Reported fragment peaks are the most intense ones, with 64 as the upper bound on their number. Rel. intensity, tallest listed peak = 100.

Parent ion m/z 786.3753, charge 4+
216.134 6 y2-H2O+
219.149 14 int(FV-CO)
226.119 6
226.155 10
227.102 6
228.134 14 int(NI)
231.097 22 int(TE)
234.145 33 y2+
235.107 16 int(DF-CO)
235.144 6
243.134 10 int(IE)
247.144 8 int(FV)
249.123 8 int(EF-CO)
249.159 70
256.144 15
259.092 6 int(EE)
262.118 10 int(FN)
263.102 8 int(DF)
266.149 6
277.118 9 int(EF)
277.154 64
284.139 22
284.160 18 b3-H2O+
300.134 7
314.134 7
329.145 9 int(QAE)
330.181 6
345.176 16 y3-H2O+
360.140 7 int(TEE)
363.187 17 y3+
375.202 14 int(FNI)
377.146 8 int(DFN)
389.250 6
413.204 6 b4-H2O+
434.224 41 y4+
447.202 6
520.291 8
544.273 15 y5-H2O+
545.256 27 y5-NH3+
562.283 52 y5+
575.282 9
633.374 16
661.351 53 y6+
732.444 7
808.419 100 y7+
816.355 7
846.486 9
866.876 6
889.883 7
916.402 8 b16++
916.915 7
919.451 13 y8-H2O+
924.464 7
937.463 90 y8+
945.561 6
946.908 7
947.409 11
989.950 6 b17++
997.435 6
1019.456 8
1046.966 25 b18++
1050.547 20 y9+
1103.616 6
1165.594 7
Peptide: VTTEEGDGWVHKDYVDFNIEFVQAESK
Assignment confidence: fairly high
Modified residues: none | Intensity explained: 66% | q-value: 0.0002 | Protein's organism: Roseburia intestinalis
Probably co-isolated: LYVPWYESPKPEFTGM[+15.9949]TGTVNVLMNKK, charge 4, m/z 787.15; its peaks: 277.154 -> b2+, 389.250 -> y3+, 520.291 -> y4+, 633.374 -> y5+, 732.444 -> y6+, 846.486 -> y7+, 945.561 -> y8+

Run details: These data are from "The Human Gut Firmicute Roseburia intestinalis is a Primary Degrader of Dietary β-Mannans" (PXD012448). Sample species: Roseburia intestinalis L1-82. Sample details: strain: L1-82; genome: PRJNA30005; medium: YCFA with 0.5% acetylated galactoglucomannan; time: mid-exponential phase. Digestion was done with trypsin. Fragmentation: HCD; instrument: Q Exactive.